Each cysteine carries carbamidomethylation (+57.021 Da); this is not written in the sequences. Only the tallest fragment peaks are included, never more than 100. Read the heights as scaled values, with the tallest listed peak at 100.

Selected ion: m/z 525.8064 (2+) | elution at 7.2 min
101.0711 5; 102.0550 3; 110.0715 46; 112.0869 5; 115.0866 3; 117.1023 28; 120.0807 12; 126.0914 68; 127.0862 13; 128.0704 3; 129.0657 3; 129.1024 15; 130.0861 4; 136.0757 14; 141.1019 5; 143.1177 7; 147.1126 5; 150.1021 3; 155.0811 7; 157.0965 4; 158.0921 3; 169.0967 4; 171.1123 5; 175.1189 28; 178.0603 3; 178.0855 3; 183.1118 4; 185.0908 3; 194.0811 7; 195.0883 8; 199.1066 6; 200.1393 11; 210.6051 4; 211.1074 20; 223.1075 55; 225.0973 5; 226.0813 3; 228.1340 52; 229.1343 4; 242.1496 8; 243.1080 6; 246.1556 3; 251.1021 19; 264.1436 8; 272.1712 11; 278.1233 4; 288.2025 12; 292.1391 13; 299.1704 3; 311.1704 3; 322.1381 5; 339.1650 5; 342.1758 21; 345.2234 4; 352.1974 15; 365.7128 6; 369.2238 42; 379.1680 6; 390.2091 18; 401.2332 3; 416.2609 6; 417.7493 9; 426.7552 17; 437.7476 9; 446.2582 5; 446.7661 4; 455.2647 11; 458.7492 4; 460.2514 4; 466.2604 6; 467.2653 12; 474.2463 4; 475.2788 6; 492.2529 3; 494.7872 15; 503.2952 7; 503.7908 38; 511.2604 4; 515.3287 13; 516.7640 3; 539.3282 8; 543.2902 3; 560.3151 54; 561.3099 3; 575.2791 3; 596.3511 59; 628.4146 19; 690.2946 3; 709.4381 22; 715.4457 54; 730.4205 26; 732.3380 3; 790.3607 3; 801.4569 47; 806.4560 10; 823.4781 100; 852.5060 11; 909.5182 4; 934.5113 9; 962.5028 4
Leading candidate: VQNLGK[Acetyl]PPR (99%)
Molecular formula: C46H79N15O13
Error: +0.1 ppm
Intensity explained: 39%
Bond coverage: 7 of 8
Organism: Streptomyces coelicolor
Observed mass: 1049.598 Da
Stretches of unproven order: V1-Q2
Explained peaks: 101.07 -> imm. Q | 112.09 -> imm. R-17 | 126.09 -> imm. K(ac)-17 | 143.12 -> imm. K(ac) | 158.09 -> y1-17 | 175.12 -> y1 | 200.14 -> a2 | 211.11 -> b2-17 | 228.13 -> b2 | 272.17 -> y2 | 342.18 -> b3 | 352.20 -> y3-17 | 369.22 -> y3 | 455.26 -> b4 | 539.33 -> y4 | 596.35 -> y5 | 709.44 -> y6 | 806.46 -> y7-17 | 823.48 -> y7 | 934.51 -> y8-17

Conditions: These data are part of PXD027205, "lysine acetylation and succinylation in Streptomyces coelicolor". Derived from Streptomyces coelicolor. Experimental condition: strain: M145; material: mycelium cells; medium: TSB with 50 mM glucose; time: log phase, 2 days. Digestion was done with trypsin. Which instrument and fragmentation? Q Exactive HF-X and HCD.